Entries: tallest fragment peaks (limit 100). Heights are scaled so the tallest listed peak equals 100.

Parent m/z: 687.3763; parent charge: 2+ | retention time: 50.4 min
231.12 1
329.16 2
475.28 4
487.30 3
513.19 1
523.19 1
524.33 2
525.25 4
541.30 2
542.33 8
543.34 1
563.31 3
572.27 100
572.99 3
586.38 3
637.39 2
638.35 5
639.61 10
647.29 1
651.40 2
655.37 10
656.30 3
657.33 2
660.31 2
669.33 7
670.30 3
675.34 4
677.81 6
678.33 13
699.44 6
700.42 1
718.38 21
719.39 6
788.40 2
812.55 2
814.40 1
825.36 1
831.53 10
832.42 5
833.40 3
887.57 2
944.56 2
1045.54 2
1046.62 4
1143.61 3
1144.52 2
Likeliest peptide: TEPPHIIVGTPGR
Confidence in the match: 0.99
PTMs: none | Formula: C61H100N18O18 | Theoretical neutral mass: 1372.7463 Da | Mass error: -6.0 ppm | Intensity explained: 56% | Bonds covered: 9 of 12 | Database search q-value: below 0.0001 | Source protein: RNA helicase (AB1Y20_005435, A0AB34J456)
Assignments: 329.16: y3 +PGR, 487.30: y5 +GT, 586.38: y6 +V, 699.44: y7 +I, 812.55: y8 +I, 475.28: y9^2 +H, 1046.62: y10 +P, 1143.61: y11 +P, 572.27: y11^2, 231.12: b2 +TE, 675.34: b6, 788.40: b7 +I, 887.57: b8 +V, 944.56: b9 +G, 1045.54: b10 +T, 678.33: precursor-H2O^2, 700.42: y7+i, 1144.52: y11+i

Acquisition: The specimen is from Prymnesium parvum. Proteins were cut into peptides with trypsin. Run on Orbitrap Fusion, fragmented with CID. The fragment scans are low resolution (about ±0.5 m/z).